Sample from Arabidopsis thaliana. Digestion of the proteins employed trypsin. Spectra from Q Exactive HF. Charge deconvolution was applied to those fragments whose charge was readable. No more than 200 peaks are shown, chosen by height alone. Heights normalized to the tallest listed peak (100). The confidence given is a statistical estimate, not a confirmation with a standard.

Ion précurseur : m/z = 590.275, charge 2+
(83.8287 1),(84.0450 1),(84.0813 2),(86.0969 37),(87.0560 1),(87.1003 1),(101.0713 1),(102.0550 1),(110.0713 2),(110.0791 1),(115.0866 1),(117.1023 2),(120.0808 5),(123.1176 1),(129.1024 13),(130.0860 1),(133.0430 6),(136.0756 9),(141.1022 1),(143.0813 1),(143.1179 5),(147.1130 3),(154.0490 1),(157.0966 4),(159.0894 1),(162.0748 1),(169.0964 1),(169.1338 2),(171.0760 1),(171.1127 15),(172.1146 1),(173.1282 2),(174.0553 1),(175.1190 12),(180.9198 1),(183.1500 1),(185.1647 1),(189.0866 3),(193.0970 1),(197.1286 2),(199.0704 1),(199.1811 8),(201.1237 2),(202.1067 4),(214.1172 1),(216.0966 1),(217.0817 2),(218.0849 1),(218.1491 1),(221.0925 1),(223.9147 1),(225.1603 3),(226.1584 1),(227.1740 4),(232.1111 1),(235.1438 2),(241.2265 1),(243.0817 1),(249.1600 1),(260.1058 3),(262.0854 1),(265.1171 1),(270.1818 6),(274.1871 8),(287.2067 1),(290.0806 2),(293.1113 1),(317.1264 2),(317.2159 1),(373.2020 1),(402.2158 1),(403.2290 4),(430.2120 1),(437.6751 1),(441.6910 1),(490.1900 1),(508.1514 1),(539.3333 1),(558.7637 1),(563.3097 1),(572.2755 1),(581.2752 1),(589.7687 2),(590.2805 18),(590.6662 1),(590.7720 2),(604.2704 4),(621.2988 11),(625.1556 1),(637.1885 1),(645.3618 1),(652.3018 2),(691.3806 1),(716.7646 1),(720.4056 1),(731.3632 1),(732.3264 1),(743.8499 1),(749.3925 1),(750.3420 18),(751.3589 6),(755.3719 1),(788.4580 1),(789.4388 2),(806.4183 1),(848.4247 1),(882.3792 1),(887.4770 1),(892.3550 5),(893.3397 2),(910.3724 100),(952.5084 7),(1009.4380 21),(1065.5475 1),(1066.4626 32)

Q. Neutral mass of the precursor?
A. The neutral mass is 1178.535 Da, from (m/z − 1.00728) × 2.

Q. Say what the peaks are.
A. 84.0450: immonium E-18 | 86.0969: immonium L/I | 87.1003: immonium L/I+i | 102.0550: immonium E | 129.1024: int. GV-28 | 133.0430: immonium C(cam) | 143.1179: a2 | 157.0966: int. GV | 159.0894: immonium W | 171.1127: b2 | 172.1146: b2+i | 175.1190: y1 | 232.1111: int. VC[Carbamidomethyl]-28 | 260.1058: int. VC[Carbamidomethyl] | 262.0854: int. C[Carbamidomethyl]E-28 | 270.1818: b3 | 274.1871: y2 | 290.0806: int. C[Carbamidomethyl]E | 317.1264: int. GVC[Carbamidomethyl] | 402.2158: a4 | 403.2290: y3 | 430.2120: b4 | 508.1514: int. C[Carbamidomethyl]EW[Dioxidation] | 581.2752: precursor-18^2 | 590.2805: precursor^2 | 604.2704: y4-17 | 621.2988: y4 | 637.1885: int. C[Carbamidomethyl]EW[Dioxidation]E | 732.3264: y5-18 | 750.3420: y5 | 892.3550: y6-18 | 893.3397: y6-17 | 910.3724: y6 | 1009.4380: y7 | 1066.4626: y8

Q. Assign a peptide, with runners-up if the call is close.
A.
1. LGVC[Carbamidomethyl]EW[Dioxidation]EVR [90%]

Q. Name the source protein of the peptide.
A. Acetyl-CoA carboxylase 1 (ACC1, Q38970), residues 1424 to 1432; it is shared, with other genes numbering 8.

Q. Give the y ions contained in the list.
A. y1, y2, y3, y4, y5, y6, y7 and y8.